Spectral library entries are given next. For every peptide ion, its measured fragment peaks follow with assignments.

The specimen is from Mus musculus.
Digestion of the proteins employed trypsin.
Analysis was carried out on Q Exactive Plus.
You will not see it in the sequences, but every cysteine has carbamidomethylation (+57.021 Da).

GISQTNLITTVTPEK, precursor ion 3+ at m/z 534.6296
120.081 36
129.102 51 y1-H2O
130.087 26 y1-NH3
133.043 4
136.076 45
143.118 100 a2
143.129 4
147.113 40 y1
155.081 6
157.134 6
159.091 6
167.118 6
169.133 4
171.077 11
171.113 25 b2
173.128 19
175.120 41
179.046 4
181.061 10
183.149 5
185.092 13
185.128 58
185.164 10
195.113 6
197.128 5
198.088 4
199.108 11
201.123 26
203.102 5
213.087 4
213.123 20
215.139 13
216.098 40
217.081 13
227.103 20
240.134 5 b3-H2O
242.151 5
243.133 5
258.146 15 b3
284.159 9
288.203 18
328.152 6 internal-TPE
329.183 13 internal-ISQ
365.187 10
369.214 5
373.164 5
373.208 98 y3
387.200 5
397.172 14
399.230 5
413.177 4
415.190 28
416.260 16
421.219 6
425.248 10
440.214 4
442.276 51
456.247 5 y4-H2O
474.256 38 y4
482.257 5
494.269 5
495.276 5
500.280 12
510.255 12
516.282 4
526.266 5
528.278 61
541.346 28
544.273 13
545.307 26
560.344 5
573.325 24 y5
583.285 5 b6-H2O
584.264 6 b6-NH3
599.350 6
601.295 6 b6
607.356 4
608.359 15
613.366 13
641.361 20
654.430 11
674.374 30 y6
679.346 13
696.369 12 b7-H2O
697.356 16 b7-NH3
714.378 23 b7
724.397 11
729.370 21
736.424 5
737.417 15
739.401 10
741.465 22
747.375 11
775.418 97 y7
838.476 6
850.496 5
856.485 77
861.416 10
888.505 12 y8
962.465 4
How sure: secure, 99%